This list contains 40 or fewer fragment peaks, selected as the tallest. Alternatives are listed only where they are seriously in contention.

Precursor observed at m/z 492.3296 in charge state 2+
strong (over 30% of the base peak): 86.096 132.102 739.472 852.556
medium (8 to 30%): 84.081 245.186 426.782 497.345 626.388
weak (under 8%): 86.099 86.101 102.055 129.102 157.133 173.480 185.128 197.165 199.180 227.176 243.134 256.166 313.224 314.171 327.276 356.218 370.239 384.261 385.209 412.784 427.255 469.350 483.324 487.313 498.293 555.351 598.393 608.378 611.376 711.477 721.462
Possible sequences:
* KLAALELIL, confident, 99%
Modified residues: none
Formula: C47H86N10O12
Calculated monoisotopic mass: 982.6427 Da
Share of listed intensity explained: 92%
Backbone bonds with an ion: 6 of 8
Organism: Homo sapiens
What each peak is:
84.08: immonium K-NH3
86.10: immonium L/I
102.06: immonium E
132.10: y1
157.13: int LA-CO
185.13: int LA
227.18: y2-H2O
243.13: int LE
245.19: y2
256.17: int LAA
313.22: b3
314.17: int ALE
356.22: int LEL
370.24: b7(2+)
384.26: b4
385.21: int AALE
426.78: b8(2+)
427.26: int ALEL
469.35: a5
483.32: prec-H2O(2+)
487.31: y4
497.35: b5
598.39: a6
608.38: b6-H2O
626.39: b6
711.48: a7
721.46: b7-H2O
739.47: b7
852.56: b8

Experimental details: Biological source: Homo sapiens. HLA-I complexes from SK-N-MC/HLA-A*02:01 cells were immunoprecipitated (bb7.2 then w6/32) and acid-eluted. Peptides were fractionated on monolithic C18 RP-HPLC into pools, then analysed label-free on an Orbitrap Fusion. The sample: run type: fraction series; strain: SK-N-MC expressing HLA-A*02:01; material: cells; health: Ewing sarcoma; treatment: interferon gamma; dose: 100 IU/mL; time: 24 h; extract: HLA class I peptides (bb7.2 immunoprecipitation); fraction: 3. The peptides were analyzed without enzymatic digestion. Measured on Orbitrap Fusion (HCD).